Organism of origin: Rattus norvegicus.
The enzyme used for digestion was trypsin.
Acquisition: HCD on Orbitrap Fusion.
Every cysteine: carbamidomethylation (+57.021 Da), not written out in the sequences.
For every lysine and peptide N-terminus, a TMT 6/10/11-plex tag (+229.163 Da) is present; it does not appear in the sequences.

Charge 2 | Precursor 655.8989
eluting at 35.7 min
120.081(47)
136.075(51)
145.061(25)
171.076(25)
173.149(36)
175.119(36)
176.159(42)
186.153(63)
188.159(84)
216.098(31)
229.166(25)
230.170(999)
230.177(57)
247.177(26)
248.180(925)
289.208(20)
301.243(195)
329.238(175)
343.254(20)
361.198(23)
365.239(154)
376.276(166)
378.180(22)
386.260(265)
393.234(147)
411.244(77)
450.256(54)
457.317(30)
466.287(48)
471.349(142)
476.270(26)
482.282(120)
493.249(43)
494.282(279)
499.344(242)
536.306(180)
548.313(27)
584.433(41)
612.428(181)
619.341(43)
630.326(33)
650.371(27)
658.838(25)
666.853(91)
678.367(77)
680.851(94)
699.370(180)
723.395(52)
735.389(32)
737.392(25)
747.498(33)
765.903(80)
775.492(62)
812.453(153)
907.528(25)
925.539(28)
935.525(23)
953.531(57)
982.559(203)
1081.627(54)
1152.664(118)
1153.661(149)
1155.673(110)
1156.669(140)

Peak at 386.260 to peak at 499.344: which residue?
The step is 113.084; leucine or isoleucine (L/I) has residue mass 113.084 and matches it.

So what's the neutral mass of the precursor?
1309.783 Da, i.e. (m/z − 1.00728) × 2.

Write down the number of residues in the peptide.
7 residues.

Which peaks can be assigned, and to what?
Y immonium: 136.075
cleaved tag: 230.170
a(1): 301.243
b(1): 329.238
y(1): 376.276
b(2): 386.260
a(3): 471.349
b(3): 499.344
y(2): 536.306
a(4): 584.433
b(4): 612.428
y(3): 699.370
a(5): 747.498
b(5): 775.492
y(4): 812.453
a(6): 907.528
y(5): 925.539
b(6): 935.525
y(6): 982.559

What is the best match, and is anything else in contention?
VGILYCK
Est. probability: 0.99

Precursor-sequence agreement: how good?
Compared with the calculated m/z (655.8990), the error amounts to -0.1 ppm.

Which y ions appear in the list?
y1, y2, y3, y4, y5 and y6.

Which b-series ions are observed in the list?
b1, b2, b3, b4, b5 and b6.